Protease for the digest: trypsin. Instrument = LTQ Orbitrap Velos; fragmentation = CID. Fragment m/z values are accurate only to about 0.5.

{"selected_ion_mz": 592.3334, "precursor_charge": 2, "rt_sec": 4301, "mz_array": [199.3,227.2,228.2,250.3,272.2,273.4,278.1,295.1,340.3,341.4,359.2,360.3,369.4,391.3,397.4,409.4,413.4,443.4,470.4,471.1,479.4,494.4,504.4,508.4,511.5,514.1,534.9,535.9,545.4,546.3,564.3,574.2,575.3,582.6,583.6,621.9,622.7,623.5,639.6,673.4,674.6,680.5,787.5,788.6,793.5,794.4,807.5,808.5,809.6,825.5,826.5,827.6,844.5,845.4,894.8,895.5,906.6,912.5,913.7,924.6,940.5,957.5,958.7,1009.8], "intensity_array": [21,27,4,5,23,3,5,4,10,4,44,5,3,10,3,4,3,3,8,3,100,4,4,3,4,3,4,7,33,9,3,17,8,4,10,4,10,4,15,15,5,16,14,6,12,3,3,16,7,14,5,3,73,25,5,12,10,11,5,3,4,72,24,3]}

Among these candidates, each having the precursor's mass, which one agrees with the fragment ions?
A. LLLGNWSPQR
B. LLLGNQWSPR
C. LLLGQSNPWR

The answer is LLLGNQWSPR, option B. b and y ions that find a matching peak: 11 for A, 17 for B and 9 for C.

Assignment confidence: confident
Interpreted peaks: 272.2 y2, 359.2 y3, 545.4 y4, 673.4 y5, 787.5 y6, 844.5 y7, 957.5 y8, 479.4 y8^2, 535.9 y9^2, 227.2 b2, 340.3 b3, 397.4 b4, 825.5 b7, 912.5 b8, 940.5 y8-NH3, 494.4 b5-NH3, 807.5 b7-H2O, 808.5 b7-NH3, 895.5 b8-NH3, 199.3 a2, 369.4 a4, 583.6 parent-H2O^2, 360.3 y3 13C, 546.3 y4 13C, 674.6 y5 13C, 788.6 y6 13C, 809.6 b7-NH3 13C, 845.4 y7 13C, 958.7 y8 13C